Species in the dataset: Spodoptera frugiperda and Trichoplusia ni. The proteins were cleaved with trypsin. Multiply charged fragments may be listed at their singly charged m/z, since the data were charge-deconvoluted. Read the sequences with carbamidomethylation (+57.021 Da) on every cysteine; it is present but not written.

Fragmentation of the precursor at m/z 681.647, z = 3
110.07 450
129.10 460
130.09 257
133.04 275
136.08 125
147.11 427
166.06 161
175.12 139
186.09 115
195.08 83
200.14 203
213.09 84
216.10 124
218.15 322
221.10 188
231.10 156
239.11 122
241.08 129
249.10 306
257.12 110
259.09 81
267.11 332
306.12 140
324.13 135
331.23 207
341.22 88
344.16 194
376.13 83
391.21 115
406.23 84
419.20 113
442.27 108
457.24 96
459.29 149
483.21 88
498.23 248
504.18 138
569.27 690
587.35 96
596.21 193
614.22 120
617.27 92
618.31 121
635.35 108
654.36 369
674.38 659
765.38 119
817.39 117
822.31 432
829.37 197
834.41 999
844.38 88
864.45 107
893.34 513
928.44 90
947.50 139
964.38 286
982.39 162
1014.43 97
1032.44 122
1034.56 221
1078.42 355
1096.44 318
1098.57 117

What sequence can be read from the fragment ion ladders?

For precursor m/z 681.647 and charge 3+: neutral mass 2041.919 Da.

y ladder as read from the C-terminus, with water plus a proton (19.018) as the base:
y1 147.11: +128.09 = K
y2 218.15: +71.04 = A
y3 331.23: +113.08 = L/I
y4 459.29: +128.06 = Q
y5 587.35: +128.06 = Q
y6 674.38: +87.03 = S
y7 834.41: +160.03 = C(+57.02)
y8 947.50: +113.09 = L/I
Last y -> MH+ (whole peptide): 1095.43 = a gap, left open

Beginning at a proton (1.007), read the b ions from the N-terminus:
b2 259.09: +258.08 = tentatively E + E
b? 614.22: +355.13 = a gap, left open
b? 982.39: +368.17 = a gap, left open
b? 1096.44: +114.05 = N

Reading, N- to C-terminus: [gap 258.08][gap 355.13][gap 368.17]NLCSQQLAK (unresolved stretches are given as masses). L stands for leucine or isoleucine, which have the same mass.

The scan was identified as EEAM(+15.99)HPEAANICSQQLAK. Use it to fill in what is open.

258.08: EE, 258.085 by calculation
355.13: AM(+15.99)H, 355.131 by calculation
368.17: PEAA, 368.170 by calculation
The whole peptide comes to 2041.920 Da, against 2041.919 measured.

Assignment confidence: 0.99
Fragment matches: 834.41: y7, 674.38: y6, 893.34: b8-H2O, 129.10: y1-H2O, 110.07: immonium H, 822.31: b7-H2O, 147.11: y1, 1078.42: b10-H2O, 218.15: y2, 1096.44: b10, 964.38: b9-H2O, 133.04: immonium C(cam), 130.09: y1-NH3, 331.23: y3, 200.14: y2-H2O, 344.16: int SQQ, 596.21: b5-H2O, 982.39: b9, 231.10: a2, 459.29: y4, 947.50: y8, 241.08: b2-H2O, 216.10: int SQ, 1032.44: b10-CH4SO, 614.22: b5, 817.39: y7-NH3, 186.09: int AN, 257.12: int QQ, 442.27: y4-NH3, 457.24: int SQQL, 587.35: y5, 376.13: int CSQ, 259.09: b2